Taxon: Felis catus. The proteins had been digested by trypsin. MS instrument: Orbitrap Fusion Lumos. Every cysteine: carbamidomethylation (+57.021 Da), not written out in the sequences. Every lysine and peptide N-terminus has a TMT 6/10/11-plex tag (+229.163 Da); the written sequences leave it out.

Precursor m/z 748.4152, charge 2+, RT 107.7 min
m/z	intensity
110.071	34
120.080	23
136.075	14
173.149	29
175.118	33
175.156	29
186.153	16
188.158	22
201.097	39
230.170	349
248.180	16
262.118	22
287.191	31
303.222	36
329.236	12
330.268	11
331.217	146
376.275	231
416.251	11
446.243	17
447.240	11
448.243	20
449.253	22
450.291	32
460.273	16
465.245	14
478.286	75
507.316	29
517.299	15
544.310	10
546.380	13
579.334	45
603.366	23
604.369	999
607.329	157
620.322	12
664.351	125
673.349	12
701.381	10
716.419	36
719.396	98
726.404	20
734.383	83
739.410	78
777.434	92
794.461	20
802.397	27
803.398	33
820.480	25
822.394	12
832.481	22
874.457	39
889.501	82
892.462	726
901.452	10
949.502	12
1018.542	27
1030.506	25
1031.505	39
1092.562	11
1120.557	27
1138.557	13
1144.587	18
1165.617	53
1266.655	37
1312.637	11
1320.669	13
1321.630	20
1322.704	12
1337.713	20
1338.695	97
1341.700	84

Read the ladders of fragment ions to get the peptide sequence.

The precursor m/z of 748.4152 at charge 2+ translates to a neutral mass of 1494.816 Da.

For the y series, read from the C-terminus and start from water plus a proton (19.018):
y1 376.275: +357.257 = K(+229.16)
y2 507.316: +131.041 = M
y3 604.369: +97.053 = P
y4 719.396: +115.027 = D
y5 832.481: +113.085 = L/I
y6 889.501: +57.020 = G
y7 1018.542: +129.041 = E
y8 1165.617: +147.075 = F
From the last y ion to the whole peptide (MH+): 330.21 = T with the terminal +229.16

Stepping through the b ions from the N-terminus, beginning from a proton (1.007):
b1 331.217: +330.210 = T with the terminal +229.16
b2 478.286: +147.069 = F
b3 607.329: +129.043 = E
b4 664.351: +57.022 = G
b5 777.434: +113.083 = L/I
b6 892.462: +115.028 = D
b8 1120.557: +228.095 = a gap that could be D + L/I, or E + V, or M + P, or N + N
Last b ion to whole peptide (MH+, less water): 357.26 = K(+229.16)

The spectrum is assigned to TFEGIDPMK, calculated mass 1494.816 Da. The mass differences alone cannot distinguish L from I.

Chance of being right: 99%
Fragment assignments: 120.08 -> imm(F); 230.17 -> tag ion; 303.22 -> a1; 331.22 -> b1; 376.28 -> y1; 450.29 -> a2; 460.27 -> b2-H2O; 478.29 -> b2; 507.32 -> y2; 579.33 -> a3; 604.37 -> y3; 607.33 -> b3; 664.35 -> b4; 701.38 -> y4-H2O; 719.40 -> y4; 739.41 -> parent-H2O^2; 777.43 -> b5; 832.48 -> y5; 874.46 -> b6-H2O; 889.50 -> y6; 892.46 -> b6; 1018.54 -> y7; 1092.56 -> a8; 1120.56 -> b8; 1165.62 -> y8